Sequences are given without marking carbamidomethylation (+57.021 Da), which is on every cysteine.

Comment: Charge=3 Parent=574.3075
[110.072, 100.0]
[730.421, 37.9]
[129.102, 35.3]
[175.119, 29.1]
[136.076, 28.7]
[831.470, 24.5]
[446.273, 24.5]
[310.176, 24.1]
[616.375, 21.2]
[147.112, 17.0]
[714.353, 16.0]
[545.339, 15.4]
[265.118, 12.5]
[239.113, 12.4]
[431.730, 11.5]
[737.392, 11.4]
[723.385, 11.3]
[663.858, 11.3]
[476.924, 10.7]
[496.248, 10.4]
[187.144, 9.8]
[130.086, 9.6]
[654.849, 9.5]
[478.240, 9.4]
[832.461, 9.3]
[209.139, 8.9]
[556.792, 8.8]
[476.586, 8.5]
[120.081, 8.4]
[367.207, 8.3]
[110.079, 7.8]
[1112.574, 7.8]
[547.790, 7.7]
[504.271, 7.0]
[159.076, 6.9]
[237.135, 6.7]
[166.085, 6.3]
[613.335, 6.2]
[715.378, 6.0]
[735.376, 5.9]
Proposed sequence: ASVHTLSGHTNAVATVR
ID confidence: 99%
Monoisotopic mass: 1719.9016 Da | Precursor mass error: -0.6 ppm | Backbone bonds with an ion: 10 of 16 | Protein: Pleiotropic regulator 1 (PLRG1, O43660) | Protein positions: 321-337 | Protein's organism: Homo sapiens | Residues the ladder does not order: A1-S2, V3-H4, S7-H9, A14-V16
Matched peaks:
[110.072, 100.0] = imm H
[730.421, 37.9] = y7+
[129.102, 35.3] = n/a
[175.119, 29.1] = y1+
[136.076, 28.7] = n/a
[831.470, 24.5] = y8+
[446.273, 24.5] = y4+
[310.176, 24.1] = n/a
[616.375, 21.2] = y6+
[147.112, 17.0] = n/a
[714.353, 16.0] = n/a
[545.339, 15.4] = y5+
[265.118, 12.5] = n/a
[239.113, 12.4] = internal HT
[431.730, 11.5] = n/a
[737.392, 11.4] = n/a
[723.385, 11.3] = y14-H2O++
[663.858, 11.3] = y13++
[476.924, 10.7] = n/a
[496.248, 10.4] = b5+
[187.144, 9.8] = n/a
[130.086, 9.6] = n/a
[654.849, 9.5] = y13-H2O++
[478.240, 9.4] = b5-H2O+
[832.461, 9.3] = n/a
[209.139, 8.9] = internal VH-CO
[556.792, 8.8] = y11++
[476.586, 8.5] = n/a
[120.081, 8.4] = n/a
[367.207, 8.3] = n/a
[110.079, 7.8] = n/a
[1112.574, 7.8] = y11+
[547.790, 7.7] = y11-H2O++
[504.271, 7.0] = y10-H2O++
[159.076, 6.9] = b2+
[237.135, 6.7] = internal VH
[166.085, 6.3] = n/a
[613.335, 6.2] = y12++
[715.378, 6.0] = n/a
[735.376, 5.9] = b8-H2O+

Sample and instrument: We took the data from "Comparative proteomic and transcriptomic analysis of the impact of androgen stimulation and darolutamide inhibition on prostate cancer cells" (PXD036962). The sample was taken from Homo sapiens. Experimental condition: strain: VCaP; material: prostate cancer cell line. Proteins were digested with trypsin. Note that the data were acquired on Q Exactive Plus with HCD fragmentation.